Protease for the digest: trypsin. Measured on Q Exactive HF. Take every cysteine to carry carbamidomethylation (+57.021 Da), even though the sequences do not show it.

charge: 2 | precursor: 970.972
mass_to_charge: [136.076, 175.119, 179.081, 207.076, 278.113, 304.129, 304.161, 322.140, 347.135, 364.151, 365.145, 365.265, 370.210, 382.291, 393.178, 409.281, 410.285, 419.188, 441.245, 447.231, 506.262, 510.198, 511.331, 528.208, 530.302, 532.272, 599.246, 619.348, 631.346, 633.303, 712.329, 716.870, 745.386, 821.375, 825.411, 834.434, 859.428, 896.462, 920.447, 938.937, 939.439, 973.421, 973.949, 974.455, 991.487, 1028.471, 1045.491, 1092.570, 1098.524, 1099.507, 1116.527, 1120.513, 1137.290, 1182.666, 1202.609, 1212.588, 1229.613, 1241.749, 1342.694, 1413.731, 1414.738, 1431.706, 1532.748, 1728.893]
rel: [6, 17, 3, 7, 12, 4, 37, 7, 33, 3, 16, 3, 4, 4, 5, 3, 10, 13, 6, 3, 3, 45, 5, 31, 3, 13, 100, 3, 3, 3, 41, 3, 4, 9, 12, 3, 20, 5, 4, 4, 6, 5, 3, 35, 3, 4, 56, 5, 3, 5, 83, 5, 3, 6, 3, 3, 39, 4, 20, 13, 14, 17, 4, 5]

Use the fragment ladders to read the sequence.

The precursor ion at m/z 970.972 carries charge 2+, so its neutral mass is 1939.929 Da.

We read the y series from the C-terminus, starting from water plus a proton (19.018):
y1 175.119: +156.101 = R
y2 304.161: +129.042 = E
y3 419.188: +115.027 = D
y4 532.272: +113.084 = L/I
y5 631.346: +99.074 = V
y6 745.386: +114.040 = N
y7 859.428: +114.042 = N
y8 974.455: +115.027 = D
y9 1045.491: +71.036 = A
y10 1116.527: +71.036 = A
y11 1229.613: +113.086 = L/I
y12 1342.694: +113.081 = L/I
y13 1413.731: +71.037 = A
From the end of the y ladder to the whole peptide (MH+): 527.21 = residues left unassigned

b ladder (N-terminus first), start = proton (1.007):
b1 207.076: +206.069 = Y with the terminal +43.01
b2 278.113: +71.037 = A
b3 365.145: +87.032 = S
b4 528.208: +163.063 = Y
b5 599.246: +71.038 = A
b6 712.329: +113.083 = L/I
b7 825.411: +113.082 = L/I

It matches (+43.01)-YASYALIAADNNVLDER, which is 1939.928 Da by calculation. These steps cannot tell L from I.

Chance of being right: 90%
Fragment assignments: [(175.119, "y1 +R"), (304.161, "y2 +E"), (419.188, "y3 +D"), (532.272, "y4 +L"), (631.346, "y5 +V"), (745.386, "y6 +N"), (859.428, "y7 +N"), (974.455, "y8 +D"), (1045.491, "y9 +A"), (1116.527, "y10 +A"), (1229.613, "y11 +I"), (1342.694, "y12 +L"), (1413.731, "y13 +A"), (207.076, "b1 +(+43.01)-Y"), (278.113, "b2 +A"), (365.145, "b3 +S"), (528.208, "b4 +Y"), (599.246, "b5 +A"), (712.329, "b6 +L"), (825.411, "b7 +I"), (1028.471, "y9-NH3"), (1098.524, "y10-H2O"), (1099.507, "y10-NH3"), (1212.588, "y11-NH3"), (347.135, "b3-H2O"), (510.198, "b4-H2O"), (179.081, "a1"), (304.129, "internal ASY-H2O"), (322.140, "internal ASY"), (393.178, "internal ASYA"), (441.245, "internal NNVL"), (136.076, "Y immonium"), (1414.738, "y13 isotope")]